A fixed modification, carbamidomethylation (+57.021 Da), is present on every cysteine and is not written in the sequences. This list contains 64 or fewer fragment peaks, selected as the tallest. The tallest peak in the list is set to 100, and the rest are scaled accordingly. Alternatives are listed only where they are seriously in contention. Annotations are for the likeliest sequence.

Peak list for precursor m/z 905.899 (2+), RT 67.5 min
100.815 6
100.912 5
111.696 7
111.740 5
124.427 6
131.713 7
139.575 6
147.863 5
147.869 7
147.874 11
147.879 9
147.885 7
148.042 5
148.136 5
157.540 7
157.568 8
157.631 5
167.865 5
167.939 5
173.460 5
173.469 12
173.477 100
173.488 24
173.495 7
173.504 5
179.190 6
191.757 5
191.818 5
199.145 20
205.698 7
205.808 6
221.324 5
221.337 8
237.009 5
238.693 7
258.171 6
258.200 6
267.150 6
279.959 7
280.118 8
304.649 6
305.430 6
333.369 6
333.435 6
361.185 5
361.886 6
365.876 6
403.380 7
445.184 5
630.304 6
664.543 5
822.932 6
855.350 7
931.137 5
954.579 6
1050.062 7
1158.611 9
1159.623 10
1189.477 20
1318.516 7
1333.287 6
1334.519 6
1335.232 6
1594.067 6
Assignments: y3+ at 361.185; y7+ at 855.350; y10+ at 1189.477; y11+ at 1318.516; b2+ at 199.145
Candidate: VVFFEGNYSEYDADR
P(correct): 0.90
Formula: C82H111N19O28
Cleavages seen: 5 of 14
Protein: Energy-dependent translational throttle protein EttA (ettA, Q728L7)
Organism: Nitratidesulfovibrio vulgaris
Observed mass: 1809.783 Da

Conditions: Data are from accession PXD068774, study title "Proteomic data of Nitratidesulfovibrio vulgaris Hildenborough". Species of origin: Nitratidesulfovibrio vulgaris str. Hildenborough. Cell pellets freeze-thaw lysed, deoxycholate, DTT/IAA, in-solution trypsin digestion, BSA spike, C18 ziptip desalting; nanoLC C18 120-min gradient, Orbitrap Fusion positive mode, CID MS2 in ion trap, label-free. Conditions of this sample: strain: Hildenborough DSM 644; material: whole cell pellet; treatment: no sulfamethoxazole; dose: 0 µM; medium: hydrogen, acetate, sulfate; time: day 31, late stationary phase; extract: tryptic digest of crude extract. The digestion used trypsin. Instrument: Orbitrap Fusion; fragmentation: HCD.